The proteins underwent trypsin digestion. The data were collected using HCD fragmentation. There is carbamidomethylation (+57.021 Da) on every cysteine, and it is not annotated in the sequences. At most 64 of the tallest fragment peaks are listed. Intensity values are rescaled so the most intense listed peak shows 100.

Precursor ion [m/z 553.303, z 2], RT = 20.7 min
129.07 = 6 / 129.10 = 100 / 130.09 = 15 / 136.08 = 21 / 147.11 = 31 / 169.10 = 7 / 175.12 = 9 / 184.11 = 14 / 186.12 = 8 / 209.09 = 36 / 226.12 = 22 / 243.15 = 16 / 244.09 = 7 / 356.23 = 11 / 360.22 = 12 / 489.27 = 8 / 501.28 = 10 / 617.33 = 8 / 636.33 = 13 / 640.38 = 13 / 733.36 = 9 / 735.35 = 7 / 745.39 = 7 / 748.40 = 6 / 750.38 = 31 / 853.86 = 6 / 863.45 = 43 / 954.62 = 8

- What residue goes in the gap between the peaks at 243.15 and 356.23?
  The spacing of 113.08 matches leucine or isoleucine (L/I), whose residue mass is 113.08.

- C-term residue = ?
  It is lysine (K).

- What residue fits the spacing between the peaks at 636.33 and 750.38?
  Gap: 114.05 | Match: asparagine (N) | Residue mass: 114.04

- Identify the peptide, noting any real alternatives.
  1) NKINFENVK (confidence 99%)

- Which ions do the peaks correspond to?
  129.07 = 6 [?] / 129.10 = 100 [y1-18] / 130.09 = 15 [y1-17] / 136.08 = 21 [?] / 147.11 = 31 [y1] / 169.10 = 7 [?] / 175.12 = 9 [?] / 184.11 = 14 [?] / 186.12 = 8 [?] / 209.09 = 36 [?] / 226.12 = 22 [b2-17] / 243.15 = 16 [b2] / 244.09 = 7 [internal-EN] / 356.23 = 11 [b3] / 360.22 = 12 [y3] / 489.27 = 8 [y4] / 501.28 = 10 [?] / 617.33 = 8 [?] / 636.33 = 13 [y5] / 640.38 = 13 [?] / 733.36 = 9 [y6-17] / 735.35 = 7 [?] / 745.39 = 7 [?] / 748.40 = 6 [?] / 750.38 = 31 [y6] / 853.86 = 6 [?] / 863.45 = 43 [y7] / 954.62 = 8 [?]

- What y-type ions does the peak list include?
  y1, y3, y4, y5, y6 and y7.